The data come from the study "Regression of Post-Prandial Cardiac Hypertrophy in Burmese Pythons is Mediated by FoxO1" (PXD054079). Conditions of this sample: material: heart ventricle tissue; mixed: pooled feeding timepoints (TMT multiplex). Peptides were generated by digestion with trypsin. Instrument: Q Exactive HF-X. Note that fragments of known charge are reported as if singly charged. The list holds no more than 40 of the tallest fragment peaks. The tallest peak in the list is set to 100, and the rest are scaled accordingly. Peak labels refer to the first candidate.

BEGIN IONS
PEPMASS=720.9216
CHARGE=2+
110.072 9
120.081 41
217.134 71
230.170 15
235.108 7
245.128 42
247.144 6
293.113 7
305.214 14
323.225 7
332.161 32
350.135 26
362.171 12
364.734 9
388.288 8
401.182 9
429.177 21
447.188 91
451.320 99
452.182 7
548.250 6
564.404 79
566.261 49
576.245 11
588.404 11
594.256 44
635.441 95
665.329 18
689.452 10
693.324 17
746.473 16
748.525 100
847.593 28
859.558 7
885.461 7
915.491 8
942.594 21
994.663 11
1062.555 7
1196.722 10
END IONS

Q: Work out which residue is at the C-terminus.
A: That is lysine (K).

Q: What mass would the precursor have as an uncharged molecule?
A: Evaluating 2 × (m/z − 1.00728) gives 1439.829 Da.

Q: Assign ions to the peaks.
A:
m/z 451.320: y1
m/z 564.404: y2
m/z 635.441: y3
m/z 748.525: y4
m/z 847.593: y5
m/z 994.663: y6
m/z 1196.722: y8
m/z 245.128: b2
m/z 332.161: b3
m/z 447.188: b4
m/z 594.256: b5
m/z 693.324: b6
m/z 429.177: b4-H2O
m/z 576.245: b5-H2O
m/z 217.134: a2
m/z 566.261: a5
m/z 665.329: a6
m/z 235.108: int(FS)
m/z 247.144: int(FV)
m/z 350.135: int(FSD)
m/z 362.171: int(DFV)
m/z 120.081: immonium F
m/z 305.214: whole tag

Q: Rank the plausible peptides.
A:
1) PFSDFVLALK[+304.2071], probability 99%

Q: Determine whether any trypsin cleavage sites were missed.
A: No missed sites.

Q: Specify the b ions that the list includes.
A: b2, b3, b4, b5 and b6.